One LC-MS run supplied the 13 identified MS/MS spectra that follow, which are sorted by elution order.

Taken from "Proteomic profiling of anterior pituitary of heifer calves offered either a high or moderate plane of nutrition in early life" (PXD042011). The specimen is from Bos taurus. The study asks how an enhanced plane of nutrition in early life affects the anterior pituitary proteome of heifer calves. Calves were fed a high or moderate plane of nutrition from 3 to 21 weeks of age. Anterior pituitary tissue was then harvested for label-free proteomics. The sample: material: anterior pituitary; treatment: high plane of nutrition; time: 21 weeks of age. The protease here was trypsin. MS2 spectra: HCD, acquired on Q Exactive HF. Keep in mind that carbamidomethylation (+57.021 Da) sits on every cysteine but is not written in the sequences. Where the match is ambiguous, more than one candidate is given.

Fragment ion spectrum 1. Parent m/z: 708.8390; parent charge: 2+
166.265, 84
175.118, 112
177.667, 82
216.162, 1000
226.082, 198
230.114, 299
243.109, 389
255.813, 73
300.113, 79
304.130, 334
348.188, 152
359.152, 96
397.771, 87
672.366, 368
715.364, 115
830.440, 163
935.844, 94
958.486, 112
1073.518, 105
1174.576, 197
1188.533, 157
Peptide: NQTDGAGTPQVSGGK
Confidence: very likely
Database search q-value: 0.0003
Peak identities:
166.265, 84 (?)
175.118, 112 (?)
177.667, 82 (?)
216.162, 1000 (?)
226.082, 198 (b2-NH3)
230.114, 299 (internal AGT)
243.109, 389 (b2)
255.813, 73 (?)
300.113, 79 (?)
304.130, 334 (?)
348.188, 152 (y4)
359.152, 96 (?)
397.771, 87 (?)
672.366, 368 (y7)
715.364, 115 (?)
830.440, 163 (y9)
935.844, 94 (?)
958.486, 112 (y11)
1073.518, 105 (y12)
1174.576, 197 (y13)
1188.533, 157 (?)

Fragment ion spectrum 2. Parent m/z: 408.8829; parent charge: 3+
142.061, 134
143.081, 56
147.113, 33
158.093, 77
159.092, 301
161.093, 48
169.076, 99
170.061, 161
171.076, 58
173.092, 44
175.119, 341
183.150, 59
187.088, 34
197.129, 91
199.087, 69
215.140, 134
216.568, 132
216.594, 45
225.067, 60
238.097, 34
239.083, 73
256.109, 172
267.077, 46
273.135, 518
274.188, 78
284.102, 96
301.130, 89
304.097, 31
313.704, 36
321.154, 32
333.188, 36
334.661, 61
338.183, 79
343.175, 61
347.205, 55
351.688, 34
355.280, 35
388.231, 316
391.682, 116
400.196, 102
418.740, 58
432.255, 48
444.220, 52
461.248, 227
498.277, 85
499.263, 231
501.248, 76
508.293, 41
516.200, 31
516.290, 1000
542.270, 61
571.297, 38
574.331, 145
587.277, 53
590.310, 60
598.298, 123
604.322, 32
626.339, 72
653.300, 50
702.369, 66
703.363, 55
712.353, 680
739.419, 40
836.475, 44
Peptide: STAEPLGHVSAR
Confidence: very likely
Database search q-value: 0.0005
Peak identities:
142.061, 134 (?)
143.081, 56 (?)
147.113, 33 (?)
158.093, 77 (y1-NH3)
159.092, 301 (?)
161.093, 48 (a2)
169.076, 99 (?)
170.061, 161 (?)
171.076, 58 (b2-H2O)
173.092, 44 (?)
175.119, 341 (y1)
183.150, 59 (?)
187.088, 34 (?)
197.129, 91 (?)
199.087, 69 (?)
215.140, 134 (?)
216.568, 132 (?)
216.594, 45 (?)
225.067, 60 (?)
238.097, 34 (?)
239.083, 73 (?)
256.109, 172 (?)
267.077, 46 (?)
273.135, 518 (?)
274.188, 78 (?)
284.102, 96 (?)
301.130, 89 (?)
304.097, 31 (?)
313.704, 36 (?)
321.154, 32 (?)
333.188, 36 (y3)
334.661, 61 (?)
338.183, 79 (?)
343.175, 61 (?)
347.205, 55 (?)
351.688, 34 (?)
355.280, 35 (?)
388.231, 316 (?)
391.682, 116 (?)
400.196, 102 (?)
418.740, 58 (y8++)
432.255, 48 (y4)
444.220, 52 (?)
461.248, 227 (?)
498.277, 85 (?)
499.263, 231 (?)
501.248, 76 (?)
508.293, 41 (?)
516.200, 31 (?)
516.290, 1000 (?)
542.270, 61 (?)
571.297, 38 (?)
574.331, 145 (?)
587.277, 53 (?)
590.310, 60 (?)
598.298, 123 (?)
604.322, 32 (?)
626.339, 72 (y6)
653.300, 50 (?)
702.369, 66 (?)
703.363, 55 (?)
712.353, 680 (?)
739.419, 40 (y7)
836.475, 44 (y8)

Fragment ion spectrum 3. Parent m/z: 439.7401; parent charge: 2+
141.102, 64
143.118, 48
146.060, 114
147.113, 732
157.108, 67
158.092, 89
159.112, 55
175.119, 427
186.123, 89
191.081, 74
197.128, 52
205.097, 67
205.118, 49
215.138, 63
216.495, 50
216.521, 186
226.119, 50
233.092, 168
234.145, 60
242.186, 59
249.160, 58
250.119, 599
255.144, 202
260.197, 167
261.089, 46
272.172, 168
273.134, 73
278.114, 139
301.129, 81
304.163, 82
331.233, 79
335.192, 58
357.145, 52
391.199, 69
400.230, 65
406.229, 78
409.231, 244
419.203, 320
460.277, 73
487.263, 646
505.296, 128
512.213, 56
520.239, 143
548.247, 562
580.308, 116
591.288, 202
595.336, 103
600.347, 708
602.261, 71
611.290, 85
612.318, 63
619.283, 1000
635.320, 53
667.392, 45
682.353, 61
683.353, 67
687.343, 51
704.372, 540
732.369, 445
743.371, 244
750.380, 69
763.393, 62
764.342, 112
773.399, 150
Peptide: RFDEALK
Confidence: near certain
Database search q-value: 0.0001
Peak identities:
141.102, 64 (?)
143.118, 48 (?)
146.060, 114 (?)
147.113, 732 (y1)
157.108, 67 (?)
158.092, 89 (?)
159.112, 55 (?)
175.119, 427 (?)
186.123, 89 (?)
191.081, 74 (?)
197.128, 52 (?)
205.097, 67 (?)
205.118, 49 (?)
215.138, 63 (?)
216.495, 50 (?)
216.521, 186 (?)
226.119, 50 (?)
233.092, 168 (?)
234.145, 60 (?)
242.186, 59 (y2-H2O)
249.160, 58 (?)
250.119, 599 (?)
255.144, 202 (?)
260.197, 167 (y2)
261.089, 46 (?)
272.172, 168 (?)
273.134, 73 (?)
278.114, 139 (?)
301.129, 81 (?)
304.163, 82 (?)
331.233, 79 (y3)
335.192, 58 (?)
357.145, 52 (?)
391.199, 69 (?)
400.230, 65 (?)
406.229, 78 (?)
409.231, 244 (?)
419.203, 320 (b3)
460.277, 73 (y4)
487.263, 646 (?)
505.296, 128 (?)
512.213, 56 (?)
520.239, 143 (?)
548.247, 562 (b4)
580.308, 116 (?)
591.288, 202 (a5)
595.336, 103 (?)
600.347, 708 (?)
602.261, 71 (b5-NH3)
611.290, 85 (?)
612.318, 63 (?)
619.283, 1000 (b5)
635.320, 53 (?)
667.392, 45 (?)
682.353, 61 (?)
683.353, 67 (?)
687.343, 51 (?)
704.372, 540 (a6)
732.369, 445 (b6)
743.371, 244 (?)
750.380, 69 (?)
763.393, 62 (?)
764.342, 112 (?)
773.399, 150 (?)

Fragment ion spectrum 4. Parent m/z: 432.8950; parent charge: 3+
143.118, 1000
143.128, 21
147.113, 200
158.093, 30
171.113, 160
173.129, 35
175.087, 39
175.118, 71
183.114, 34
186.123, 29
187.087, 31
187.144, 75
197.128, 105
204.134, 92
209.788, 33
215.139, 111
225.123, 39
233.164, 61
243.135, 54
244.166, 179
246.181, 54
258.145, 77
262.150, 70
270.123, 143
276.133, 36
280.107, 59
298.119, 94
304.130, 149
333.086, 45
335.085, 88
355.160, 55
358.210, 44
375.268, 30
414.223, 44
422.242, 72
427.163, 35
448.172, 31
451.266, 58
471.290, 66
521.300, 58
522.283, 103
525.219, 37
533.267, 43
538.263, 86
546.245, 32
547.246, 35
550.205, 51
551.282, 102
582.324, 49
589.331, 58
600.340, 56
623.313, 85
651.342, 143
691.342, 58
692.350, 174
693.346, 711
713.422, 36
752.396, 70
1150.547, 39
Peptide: NFNHALELNPK
Confidence: very likely
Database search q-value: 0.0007
Peak identities:
143.118, 1000 (?)
143.128, 21 (?)
147.113, 200 (y1)
158.093, 30 (?)
171.113, 160 (?)
173.129, 35 (?)
175.087, 39 (?)
175.118, 71 (?)
183.114, 34 (?)
186.123, 29 (?)
187.087, 31 (?)
187.144, 75 (?)
197.128, 105 (?)
204.134, 92 (?)
209.788, 33 (?)
215.139, 111 (?)
225.123, 39 (?)
233.164, 61 (?)
243.135, 54 (?)
244.166, 179 (y2)
246.181, 54 (?)
258.145, 77 (?)
262.150, 70 (?)
270.123, 143 (?)
276.133, 36 (?)
280.107, 59 (?)
298.119, 94 (?)
304.130, 149 (?)
333.086, 45 (?)
335.085, 88 (?)
355.160, 55 (?)
358.210, 44 (y3)
375.268, 30 (?)
414.223, 44 (?)
422.242, 72 (?)
427.163, 35 (?)
448.172, 31 (?)
451.266, 58 (?)
471.290, 66 (y4)
521.300, 58 (?)
522.283, 103 (?)
525.219, 37 (?)
533.267, 43 (?)
538.263, 86 (?)
546.245, 32 (?)
547.246, 35 (?)
550.205, 51 (?)
551.282, 102 (?)
582.324, 49 (y5-H2O)
589.331, 58 (?)
600.340, 56 (y5)
623.313, 85 (?)
651.342, 143 (?)
691.342, 58 (?)
692.350, 174 (?)
693.346, 711 (?)
713.422, 36 (y6)
752.396, 70 (?)
1150.547, 39 (b10)

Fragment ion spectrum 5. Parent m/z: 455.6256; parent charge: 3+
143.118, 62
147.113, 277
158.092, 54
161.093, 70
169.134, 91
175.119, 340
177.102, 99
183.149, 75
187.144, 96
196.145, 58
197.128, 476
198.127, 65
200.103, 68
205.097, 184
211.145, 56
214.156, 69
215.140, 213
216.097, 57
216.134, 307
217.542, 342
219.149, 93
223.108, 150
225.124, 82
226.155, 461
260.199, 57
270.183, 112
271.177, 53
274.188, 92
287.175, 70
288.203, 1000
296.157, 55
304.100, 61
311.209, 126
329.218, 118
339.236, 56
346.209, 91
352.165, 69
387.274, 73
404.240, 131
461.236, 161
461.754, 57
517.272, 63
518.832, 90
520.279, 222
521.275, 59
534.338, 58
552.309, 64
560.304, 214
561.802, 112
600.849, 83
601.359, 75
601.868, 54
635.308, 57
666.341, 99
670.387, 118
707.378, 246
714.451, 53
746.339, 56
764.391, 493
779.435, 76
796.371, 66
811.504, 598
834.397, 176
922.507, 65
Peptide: SKLPKPVQNLIK
Confidence: near certain
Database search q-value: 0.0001
Peak identities:
143.118, 62 (?)
147.113, 277 (y1)
158.092, 54 (?)
161.093, 70 (?)
169.134, 91 (?)
175.119, 340 (?)
177.102, 99 (?)
183.149, 75 (?)
187.144, 96 (y3++)
196.145, 58 (?)
197.128, 476 (?)
198.127, 65 (?)
200.103, 68 (?)
205.097, 184 (?)
211.145, 56 (?)
214.156, 69 (?)
215.140, 213 (?)
216.097, 57 (?)
216.134, 307 (b2)
217.542, 342 (?)
219.149, 93 (?)
223.108, 150 (?)
225.124, 82 (?)
226.155, 461 (?)
260.199, 57 (y2)
270.183, 112 (?)
271.177, 53 (?)
274.188, 92 (?)
287.175, 70 (?)
288.203, 1000 (?)
296.157, 55 (?)
304.100, 61 (?)
311.209, 126 (b3-H2O)
329.218, 118 (b3)
339.236, 56 (?)
346.209, 91 (?)
352.165, 69 (?)
387.274, 73 (?)
404.240, 131 (?)
461.236, 161 (?)
461.754, 57 (?)
517.272, 63 (?)
518.832, 90 (y9++)
520.279, 222 (?)
521.275, 59 (?)
534.338, 58 (?)
552.309, 64 (?)
560.304, 214 (?)
561.802, 112 (?)
600.849, 83 (?)
601.359, 75 (?)
601.868, 54 (?)
635.308, 57 (?)
666.341, 99 (?)
670.387, 118 (?)
707.378, 246 (?)
714.451, 53 (y6)
746.339, 56 (?)
764.391, 493 (?)
779.435, 76 (?)
796.371, 66 (?)
811.504, 598 (y7)
834.397, 176 (?)
922.507, 65 (?)
Probable second peptide in the scan: FGFVDAQK [z=2] - b2 205.097, y3 346.209, b3 352.165, y4 461.236, y5 560.304, y6 707.378, y7 764.391

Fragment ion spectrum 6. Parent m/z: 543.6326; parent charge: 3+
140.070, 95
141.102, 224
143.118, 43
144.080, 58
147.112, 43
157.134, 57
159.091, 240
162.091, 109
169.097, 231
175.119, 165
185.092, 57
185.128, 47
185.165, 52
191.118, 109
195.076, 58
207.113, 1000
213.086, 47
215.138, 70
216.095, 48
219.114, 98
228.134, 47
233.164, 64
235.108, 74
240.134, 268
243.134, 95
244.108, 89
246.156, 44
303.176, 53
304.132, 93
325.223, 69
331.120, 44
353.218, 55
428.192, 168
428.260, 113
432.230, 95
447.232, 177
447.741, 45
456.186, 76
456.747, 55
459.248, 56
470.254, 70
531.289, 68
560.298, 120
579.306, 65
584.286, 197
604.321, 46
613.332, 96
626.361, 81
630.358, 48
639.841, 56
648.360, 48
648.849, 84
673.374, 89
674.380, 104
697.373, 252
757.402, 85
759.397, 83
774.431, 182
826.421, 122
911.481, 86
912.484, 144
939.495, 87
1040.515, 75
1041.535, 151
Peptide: RILNEMLEVVEQR
Confidence: very likely
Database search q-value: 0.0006
Peak identities:
140.070, 95 (?)
141.102, 224 (?)
143.118, 43 (?)
144.080, 58 (?)
147.112, 43 (?)
157.134, 57 (?)
159.091, 240 (?)
162.091, 109 (?)
169.097, 231 (?)
175.119, 165 (y1)
185.092, 57 (?)
185.128, 47 (?)
185.165, 52 (?)
191.118, 109 (?)
195.076, 58 (?)
207.113, 1000 (?)
213.086, 47 (?)
215.138, 70 (?)
216.095, 48 (?)
219.114, 98 (?)
228.134, 47 (?)
233.164, 64 (?)
235.108, 74 (?)
240.134, 268 (?)
243.134, 95 (?)
244.108, 89 (?)
246.156, 44 (?)
303.176, 53 (y2)
304.132, 93 (?)
325.223, 69 (?)
331.120, 44 (?)
353.218, 55 (?)
428.192, 168 (?)
428.260, 113 (?)
432.230, 95 (?)
447.232, 177 (?)
447.741, 45 (?)
456.186, 76 (?)
456.747, 55 (?)
459.248, 56 (?)
470.254, 70 (?)
531.289, 68 (y4)
560.298, 120 (?)
579.306, 65 (?)
584.286, 197 (?)
604.321, 46 (?)
613.332, 96 (y5-NH3)
626.361, 81 (b5)
630.358, 48 (y5)
639.841, 56 (?)
648.360, 48 (?)
648.849, 84 (?)
673.374, 89 (?)
674.380, 104 (?)
697.373, 252 (?)
757.402, 85 (b6)
759.397, 83 (y6)
774.431, 182 (?)
826.421, 122 (?)
911.481, 86 (?)
912.484, 144 (?)
939.495, 87 (?)
1040.515, 75 (?)
1041.535, 151 (?)

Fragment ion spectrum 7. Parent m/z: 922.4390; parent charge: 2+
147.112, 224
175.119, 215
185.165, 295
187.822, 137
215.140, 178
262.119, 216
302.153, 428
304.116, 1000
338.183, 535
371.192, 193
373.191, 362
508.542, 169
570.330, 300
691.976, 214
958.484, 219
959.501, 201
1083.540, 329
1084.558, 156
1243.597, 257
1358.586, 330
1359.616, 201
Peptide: GLMAIDCPYTGIVDYR
Confidence: very likely
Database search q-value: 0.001
Peak identities:
147.112, 224 (?)
175.119, 215 (y1)
185.165, 295 (?)
187.822, 137 (?)
215.140, 178 (?)
262.119, 216 (?)
302.153, 428 (b3)
304.116, 1000 (?)
338.183, 535 (y2)
371.192, 193 (?)
373.191, 362 (b4)
508.542, 169 (?)
570.330, 300 (?)
691.976, 214 (?)
958.484, 219 (?)
959.501, 201 (?)
1083.540, 329 (y9)
1084.558, 156 (?)
1243.597, 257 (y10)
1358.586, 330 (y11)
1359.616, 201 (?)

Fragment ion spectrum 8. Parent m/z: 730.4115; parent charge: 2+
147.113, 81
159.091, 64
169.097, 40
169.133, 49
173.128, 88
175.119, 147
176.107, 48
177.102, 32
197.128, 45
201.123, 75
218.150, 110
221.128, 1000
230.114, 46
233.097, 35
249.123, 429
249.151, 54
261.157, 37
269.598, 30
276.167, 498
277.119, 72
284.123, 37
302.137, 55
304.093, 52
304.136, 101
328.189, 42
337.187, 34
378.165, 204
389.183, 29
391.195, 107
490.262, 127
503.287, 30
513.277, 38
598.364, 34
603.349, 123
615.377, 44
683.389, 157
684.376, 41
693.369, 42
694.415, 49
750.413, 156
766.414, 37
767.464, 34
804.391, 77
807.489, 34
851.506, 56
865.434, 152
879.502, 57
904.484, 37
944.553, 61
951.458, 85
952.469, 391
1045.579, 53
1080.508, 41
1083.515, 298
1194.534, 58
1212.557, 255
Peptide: VSDLTHLYSLLAK
Confidence: very likely
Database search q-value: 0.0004
Peak identities:
147.113, 81 (y1)
159.091, 64 (?)
169.097, 40 (b2-H2O)
169.133, 49 (?)
173.128, 88 (?)
175.119, 147 (?)
176.107, 48 (?)
177.102, 32 (?)
197.128, 45 (?)
201.123, 75 (y2-NH3)
218.150, 110 (y2)
221.128, 1000 (?)
230.114, 46 (?)
233.097, 35 (?)
249.123, 429 (?)
249.151, 54 (?)
261.157, 37 (?)
269.598, 30 (?)
276.167, 498 (?)
277.119, 72 (?)
284.123, 37 (b3-H2O)
302.137, 55 (b3)
304.093, 52 (?)
304.136, 101 (?)
328.189, 42 (?)
337.187, 34 (?)
378.165, 204 (?)
389.183, 29 (?)
391.195, 107 (?)
490.262, 127 (?)
503.287, 30 (?)
513.277, 38 (?)
598.364, 34 (?)
603.349, 123 (?)
615.377, 44 (?)
683.389, 157 (?)
684.376, 41 (?)
693.369, 42 (?)
694.415, 49 (y6)
750.413, 156 (?)
766.414, 37 (b7)
767.464, 34 (?)
804.391, 77 (?)
807.489, 34 (y7)
851.506, 56 (?)
865.434, 152 (?)
879.502, 57 (?)
904.484, 37 (?)
944.553, 61 (y8)
951.458, 85 (?)
952.469, 391 (?)
1045.579, 53 (?)
1080.508, 41 (?)
1083.515, 298 (?)
1194.534, 58 (?)
1212.557, 255 (?)
Probable second peptide in the scan: TFEMSDFIVDTR [z=2] - y1 175.119, b2 249.123, y2 276.167, b3 378.165, y3 391.195, y4 490.262, y5 603.349, y6 750.413, y8 952.469, y9 1083.515, y10 1212.557

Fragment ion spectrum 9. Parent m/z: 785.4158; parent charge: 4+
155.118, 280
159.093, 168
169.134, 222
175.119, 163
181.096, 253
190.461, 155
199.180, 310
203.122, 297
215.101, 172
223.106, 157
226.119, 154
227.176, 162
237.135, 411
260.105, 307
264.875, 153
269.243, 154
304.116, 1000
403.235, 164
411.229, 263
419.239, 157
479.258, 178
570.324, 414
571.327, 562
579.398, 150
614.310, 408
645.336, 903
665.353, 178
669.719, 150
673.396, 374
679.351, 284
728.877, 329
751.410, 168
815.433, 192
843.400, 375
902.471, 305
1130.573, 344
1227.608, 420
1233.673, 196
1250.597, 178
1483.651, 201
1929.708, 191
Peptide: VHLESLGLSRPSPQPLAEPPMSGLPEFPR
Confidence: very likely
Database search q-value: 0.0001
Peak identities:
155.118, 280 (?)
159.093, 168 (?)
169.134, 222 (?)
175.119, 163 (y1)
181.096, 253 (?)
190.461, 155 (?)
199.180, 310 (?)
203.122, 297 (?)
215.101, 172 (?)
223.106, 157 (?)
226.119, 154 (?)
227.176, 162 (?)
237.135, 411 (b2)
260.105, 307 (?)
264.875, 153 (?)
269.243, 154 (?)
304.116, 1000 (?)
403.235, 164 (?)
411.229, 263 (?)
419.239, 157 (y3)
479.258, 178 (b4)
570.324, 414 (?)
571.327, 562 (b16+++)
579.398, 150 (?)
614.310, 408 (y11++)
645.336, 903 (y5)
665.353, 178 (?)
669.719, 150 (?)
673.396, 374 (?)
679.351, 284 (?)
728.877, 329 (?)
751.410, 168 (b14++)
815.433, 192 (y7)
843.400, 375 (?)
902.471, 305 (y8)
1130.573, 344 (y10)
1227.608, 420 (y11)
1233.673, 196 (?)
1250.597, 178 (?)
1483.651, 201 (?)
1929.708, 191 (?)

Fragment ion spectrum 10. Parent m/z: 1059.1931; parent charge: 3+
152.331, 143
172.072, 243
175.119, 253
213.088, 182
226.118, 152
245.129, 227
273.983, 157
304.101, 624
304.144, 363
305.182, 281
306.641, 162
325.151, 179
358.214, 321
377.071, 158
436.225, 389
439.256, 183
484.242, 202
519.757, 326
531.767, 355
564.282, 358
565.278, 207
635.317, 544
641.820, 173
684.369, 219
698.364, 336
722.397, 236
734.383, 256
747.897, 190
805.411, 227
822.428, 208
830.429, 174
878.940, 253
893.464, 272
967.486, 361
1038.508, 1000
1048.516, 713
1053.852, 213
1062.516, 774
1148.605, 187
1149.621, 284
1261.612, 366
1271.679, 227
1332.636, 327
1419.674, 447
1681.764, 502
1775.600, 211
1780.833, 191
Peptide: RVSMELGGHAPFIVFDSANVDQAVAGAMASK
Confidence: near certain
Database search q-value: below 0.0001
Peak identities:
152.331, 143 (?)
172.072, 243 (?)
175.119, 253 (?)
213.088, 182 (?)
226.118, 152 (?)
245.129, 227 (y5-H2O++)
273.983, 157 (?)
304.101, 624 (?)
304.144, 363 (?)
305.182, 281 (y3)
306.641, 162 (?)
325.151, 179 (?)
358.214, 321 (internal PFI)
377.071, 158 (?)
436.225, 389 (y4)
439.256, 183 (?)
484.242, 202 (b9++)
519.757, 326 (b10++)
531.767, 355 (?)
564.282, 358 (y6)
565.278, 207 (y12-H2O++)
635.317, 544 (y7)
641.820, 173 (b12++)
684.369, 219 (?)
698.364, 336 (b13++)
722.397, 236 (?)
734.383, 256 (y8)
747.897, 190 (b14++)
805.411, 227 (y9)
822.428, 208 (?)
830.429, 174 (b8)
878.940, 253 (b16++)
893.464, 272 (?)
967.486, 361 (b9)
1038.508, 1000 (b10)
1048.516, 713 (y11)
1053.852, 213 (?)
1062.516, 774 (?)
1148.605, 187 (?)
1149.621, 284 (?)
1261.612, 366 (y13)
1271.679, 227 (?)
1332.636, 327 (y14)
1419.674, 447 (y15)
1681.764, 502 (y17)
1775.600, 211 (?)
1780.833, 191 (y18)

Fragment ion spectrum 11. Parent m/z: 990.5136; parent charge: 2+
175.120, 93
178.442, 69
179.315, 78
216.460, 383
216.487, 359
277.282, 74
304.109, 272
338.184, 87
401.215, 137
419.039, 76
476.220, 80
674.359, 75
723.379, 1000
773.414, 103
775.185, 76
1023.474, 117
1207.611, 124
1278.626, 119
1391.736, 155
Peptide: AALEGFLAALQGDPPQPER
Confidence: very likely
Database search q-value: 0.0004
Peak identities:
175.120, 93 (y1)
178.442, 69 (?)
179.315, 78 (?)
216.460, 383 (?)
216.487, 359 (?)
277.282, 74 (?)
304.109, 272 (?)
338.184, 87 (?)
401.215, 137 (y3)
419.039, 76 (?)
476.220, 80 (?)
674.359, 75 (?)
723.379, 1000 (y6)
773.414, 103 (b8)
775.185, 76 (?)
1023.474, 117 (y9)
1207.611, 124 (y11)
1278.626, 119 (y12)
1391.736, 155 (y13)

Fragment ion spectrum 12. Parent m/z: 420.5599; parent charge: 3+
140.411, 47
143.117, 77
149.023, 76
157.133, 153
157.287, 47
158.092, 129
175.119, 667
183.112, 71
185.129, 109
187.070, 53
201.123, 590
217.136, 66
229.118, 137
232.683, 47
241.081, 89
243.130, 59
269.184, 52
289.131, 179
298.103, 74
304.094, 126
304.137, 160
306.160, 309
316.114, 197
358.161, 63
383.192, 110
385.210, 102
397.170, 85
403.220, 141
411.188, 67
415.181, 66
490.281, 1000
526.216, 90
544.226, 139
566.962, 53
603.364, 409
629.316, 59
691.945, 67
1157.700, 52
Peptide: DLEEGILALMR
Confidence: near certain
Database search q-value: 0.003
Peak identities:
140.411, 47 (?)
143.117, 77 (?)
149.023, 76 (?)
157.133, 153 (internal LA-CO)
157.287, 47 (?)
158.092, 129 (y1-NH3)
175.119, 667 (y1)
183.112, 71 (?)
185.129, 109 (internal LA)
187.070, 53 (internal EG)
201.123, 590 (a2)
217.136, 66 (?)
229.118, 137 (b2)
232.683, 47 (?)
241.081, 89 (?)
243.130, 59 (?)
269.184, 52 (?)
289.131, 179 (y2-NH3)
298.103, 74 (internal EEG-H2O)
304.094, 126 (?)
304.137, 160 (?)
306.160, 309 (y2)
316.114, 197 (internal EEG)
358.161, 63 (b3)
383.192, 110 (?)
385.210, 102 (?)
397.170, 85 (?)
403.220, 141 (?)
411.188, 67 (?)
415.181, 66 (?)
490.281, 1000 (y4)
526.216, 90 (b5-H2O)
544.226, 139 (b5)
566.962, 53 (?)
603.364, 409 (y5)
629.316, 59 (?)
691.945, 67 (?)
1157.700, 52 (?)

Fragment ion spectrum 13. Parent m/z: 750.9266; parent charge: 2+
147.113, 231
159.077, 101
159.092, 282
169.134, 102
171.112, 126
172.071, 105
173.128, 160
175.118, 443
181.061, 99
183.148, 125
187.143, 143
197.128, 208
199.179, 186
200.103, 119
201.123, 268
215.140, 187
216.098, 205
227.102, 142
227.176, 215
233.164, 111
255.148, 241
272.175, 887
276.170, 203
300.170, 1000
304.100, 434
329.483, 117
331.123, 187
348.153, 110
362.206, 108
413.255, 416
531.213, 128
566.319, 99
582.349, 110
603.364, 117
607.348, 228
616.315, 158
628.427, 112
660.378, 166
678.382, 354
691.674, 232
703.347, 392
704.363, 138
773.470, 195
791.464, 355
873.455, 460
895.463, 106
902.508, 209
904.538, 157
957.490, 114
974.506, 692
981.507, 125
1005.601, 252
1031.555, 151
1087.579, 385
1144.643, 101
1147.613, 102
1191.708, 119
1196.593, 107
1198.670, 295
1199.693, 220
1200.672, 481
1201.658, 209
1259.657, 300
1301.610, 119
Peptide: LKDLEEGILALMR
Confidence: very likely
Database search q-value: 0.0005
Peak identities:
147.113, 231 (?)
159.077, 101 (?)
159.092, 282 (?)
169.134, 102 (?)
171.112, 126 (?)
172.071, 105 (?)
173.128, 160 (?)
175.118, 443 (y1)
181.061, 99 (?)
183.148, 125 (?)
187.143, 143 (?)
197.128, 208 (?)
199.179, 186 (?)
200.103, 119 (?)
201.123, 268 (?)
215.140, 187 (?)
216.098, 205 (?)
227.102, 142 (?)
227.176, 215 (?)
233.164, 111 (?)
255.148, 241 (?)
272.175, 887 (?)
276.170, 203 (?)
300.170, 1000 (?)
304.100, 434 (?)
329.483, 117 (?)
331.123, 187 (?)
348.153, 110 (?)
362.206, 108 (?)
413.255, 416 (?)
531.213, 128 (?)
566.319, 99 (?)
582.349, 110 (?)
603.364, 117 (y5)
607.348, 228 (?)
616.315, 158 (?)
628.427, 112 (?)
660.378, 166 (?)
678.382, 354 (?)
691.674, 232 (?)
703.347, 392 (?)
704.363, 138 (?)
773.470, 195 (y7)
791.464, 355 (?)
873.455, 460 (?)
895.463, 106 (?)
902.508, 209 (y8)
904.538, 157 (?)
957.490, 114 (?)
974.506, 692 (?)
981.507, 125 (?)
1005.601, 252 (?)
1031.555, 151 (y9)
1087.579, 385 (?)
1144.643, 101 (y10)
1147.613, 102 (?)
1191.708, 119 (?)
1196.593, 107 (?)
1198.670, 295 (?)
1199.693, 220 (?)
1200.672, 481 (?)
1201.658, 209 (?)
1259.657, 300 (y11)
1301.610, 119 (?)
Probable second peptide in the scan: WLLLTGISAQQNR [z=2] - b2 300.170, b3 413.255, y5 616.315, y6 703.347, y8 873.455, y9 974.506, y10 1087.579, y11 1200.672